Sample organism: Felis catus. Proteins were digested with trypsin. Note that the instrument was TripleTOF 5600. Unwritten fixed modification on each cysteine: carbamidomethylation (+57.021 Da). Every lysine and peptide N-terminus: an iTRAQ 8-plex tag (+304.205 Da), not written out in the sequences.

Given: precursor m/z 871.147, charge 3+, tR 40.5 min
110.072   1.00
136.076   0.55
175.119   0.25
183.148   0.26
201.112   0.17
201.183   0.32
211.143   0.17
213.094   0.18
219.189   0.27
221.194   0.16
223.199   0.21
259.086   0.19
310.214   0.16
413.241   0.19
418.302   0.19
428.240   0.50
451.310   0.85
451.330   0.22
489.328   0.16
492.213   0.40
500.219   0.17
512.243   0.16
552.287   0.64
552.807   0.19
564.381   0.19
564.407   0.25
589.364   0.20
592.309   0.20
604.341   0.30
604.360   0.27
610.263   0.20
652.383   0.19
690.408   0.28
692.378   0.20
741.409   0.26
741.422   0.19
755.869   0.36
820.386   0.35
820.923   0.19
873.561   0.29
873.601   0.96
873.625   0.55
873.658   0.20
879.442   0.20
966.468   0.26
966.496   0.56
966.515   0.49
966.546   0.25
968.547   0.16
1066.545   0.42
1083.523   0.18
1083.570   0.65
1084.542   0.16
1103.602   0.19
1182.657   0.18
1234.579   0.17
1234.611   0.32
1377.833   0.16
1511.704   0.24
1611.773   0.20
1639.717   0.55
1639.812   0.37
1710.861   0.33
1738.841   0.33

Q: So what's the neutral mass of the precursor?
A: 2610.419 Da, the result of (m/z minus 1.00728) times 3.

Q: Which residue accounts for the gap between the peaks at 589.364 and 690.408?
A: The difference is 101.044, which corresponds to threonine (T), residue mass 101.048.

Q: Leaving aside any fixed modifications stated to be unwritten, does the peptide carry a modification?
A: No modifications to list.

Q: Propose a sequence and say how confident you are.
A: GNITFEHMFEEVPIVIK (0.99)

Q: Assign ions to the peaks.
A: 110.072: immonium H, 310.214: int(VPI), 451.310: y_1, 552.287: b_7++, 564.407: y_2, 589.364: b_3, 690.408: b_4, 755.869: b_10++, 820.386: b_11++, 873.601: y_5, 966.468: b_14-NH3++, 966.515: b_6, 1234.611: b_8, 1377.833: y_9, 1738.841: b_12